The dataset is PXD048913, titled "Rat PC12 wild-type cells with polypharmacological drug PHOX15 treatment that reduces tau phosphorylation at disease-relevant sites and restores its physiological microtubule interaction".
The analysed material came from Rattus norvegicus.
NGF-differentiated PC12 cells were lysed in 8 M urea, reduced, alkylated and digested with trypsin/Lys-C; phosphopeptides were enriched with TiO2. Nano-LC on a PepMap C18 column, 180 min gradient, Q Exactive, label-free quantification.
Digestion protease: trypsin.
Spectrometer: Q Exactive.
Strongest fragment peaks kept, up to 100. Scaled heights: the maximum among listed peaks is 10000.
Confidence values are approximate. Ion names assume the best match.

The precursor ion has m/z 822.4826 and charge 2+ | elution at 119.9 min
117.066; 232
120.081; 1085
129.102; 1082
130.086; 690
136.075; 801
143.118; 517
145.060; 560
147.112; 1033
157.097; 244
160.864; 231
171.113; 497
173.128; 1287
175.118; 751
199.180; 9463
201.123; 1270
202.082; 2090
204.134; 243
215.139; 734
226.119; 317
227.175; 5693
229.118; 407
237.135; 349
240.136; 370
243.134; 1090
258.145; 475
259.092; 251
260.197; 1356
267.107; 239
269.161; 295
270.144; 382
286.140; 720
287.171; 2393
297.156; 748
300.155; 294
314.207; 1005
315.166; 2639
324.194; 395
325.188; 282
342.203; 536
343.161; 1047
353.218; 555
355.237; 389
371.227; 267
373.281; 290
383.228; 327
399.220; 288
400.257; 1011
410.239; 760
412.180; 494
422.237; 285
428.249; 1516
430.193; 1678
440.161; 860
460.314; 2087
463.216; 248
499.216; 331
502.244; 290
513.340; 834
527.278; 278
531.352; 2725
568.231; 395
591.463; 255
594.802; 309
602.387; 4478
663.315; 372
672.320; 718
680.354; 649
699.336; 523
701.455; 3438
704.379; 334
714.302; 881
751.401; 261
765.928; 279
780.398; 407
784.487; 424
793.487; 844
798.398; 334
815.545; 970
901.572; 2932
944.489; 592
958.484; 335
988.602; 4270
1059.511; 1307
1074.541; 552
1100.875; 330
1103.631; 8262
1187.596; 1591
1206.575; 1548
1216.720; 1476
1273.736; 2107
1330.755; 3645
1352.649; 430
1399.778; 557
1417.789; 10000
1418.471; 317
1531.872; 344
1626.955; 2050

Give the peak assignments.
117.066 internal SG-CO; 129.102 y1-H2O; 130.086 y1-NH3; 143.118 internal GL-CO; 145.060 internal SG; 147.112 y1; 171.113 internal GL; 173.128 internal LS-CO; 199.180 a2; 201.123 internal LS; 202.082 internal SGG; 227.175 b2; 229.118 internal LD; 240.136 internal LSG-H2O; 258.145 internal LSG; 260.197 y2; 286.140 internal GLD; 314.207 b3; 315.166 internal LSGG; 343.161 internal GGLD; 353.218 b4-H2O; 371.227 b4; 373.281 y3; 400.257 a5; 410.239 b5-H2O; 428.249 b5; 460.314 y4; 513.340 y5-H2O; 531.352 y5; 602.387 y6; 701.455 y7; 901.572 y9; 988.602 y10; 1103.631 y11; 1216.720 y12; 1273.736 y13; 1330.755 y14; 1399.778 y15-H2O; 1417.789 y15

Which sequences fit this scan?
{"LLSGGLDSSLVAASLLK": "99%"}

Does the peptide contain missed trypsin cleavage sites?
No missed cleavages.

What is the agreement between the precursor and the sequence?
The theoretical m/z is 822.4825, which gives an error of +0.1 ppm.